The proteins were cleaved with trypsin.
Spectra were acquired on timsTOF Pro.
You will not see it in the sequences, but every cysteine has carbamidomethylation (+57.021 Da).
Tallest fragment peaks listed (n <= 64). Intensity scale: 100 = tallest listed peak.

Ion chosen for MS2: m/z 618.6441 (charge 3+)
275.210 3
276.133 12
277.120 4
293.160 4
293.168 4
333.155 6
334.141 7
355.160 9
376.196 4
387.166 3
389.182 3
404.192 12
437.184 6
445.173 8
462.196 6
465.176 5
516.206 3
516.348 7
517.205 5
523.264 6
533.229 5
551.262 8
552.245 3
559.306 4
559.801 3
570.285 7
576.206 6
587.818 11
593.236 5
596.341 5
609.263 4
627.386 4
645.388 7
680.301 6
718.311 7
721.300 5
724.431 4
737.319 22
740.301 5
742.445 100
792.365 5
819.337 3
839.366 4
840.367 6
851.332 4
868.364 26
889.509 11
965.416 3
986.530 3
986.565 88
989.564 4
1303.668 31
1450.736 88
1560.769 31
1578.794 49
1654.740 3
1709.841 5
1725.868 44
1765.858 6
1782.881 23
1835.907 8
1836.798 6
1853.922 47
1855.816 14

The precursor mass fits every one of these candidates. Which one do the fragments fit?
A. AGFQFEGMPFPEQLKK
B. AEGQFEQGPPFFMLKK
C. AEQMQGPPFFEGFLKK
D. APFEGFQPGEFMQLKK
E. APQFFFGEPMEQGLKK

A; AGFQFEGMPFPEQLKK.

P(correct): 0.99
Peak identities:
- y2+, 275.210
- b3+, 276.133
- int(FE), 277.120
- int(GFQ), 333.155
- int(FEG), 334.141
- int(PEQ), 355.160
- a4+, 376.196
- b4-NH3+, 387.166
- b4+, 404.192
- int(QFEG), 462.196
- int(FEGM), 465.176
- y4+, 516.348
- a5+, 523.264
- b5+, 551.262
- int(FQFE), 552.245
- y9++, 559.306
- y10++, 587.818
- int(PEQLK), 596.341
- y5-H2O+, 627.386
- y5+, 645.388
- b6+, 680.301
- y6-H2O+, 724.431
- b7+, 737.319
- y6+, 742.445
- a8+, 840.367
- b8-NH3+, 851.332
- b8+, 868.364
- y7+, 889.509
- b9+, 965.416
- y8+, 986.565
- y11+, 1303.668
- y12+, 1450.736
- y13-H2O+, 1560.769
- y13+, 1578.794
- y14+, 1725.868
- y15-NH3+, 1765.858
- y15+, 1782.881
- precursor+, 1853.922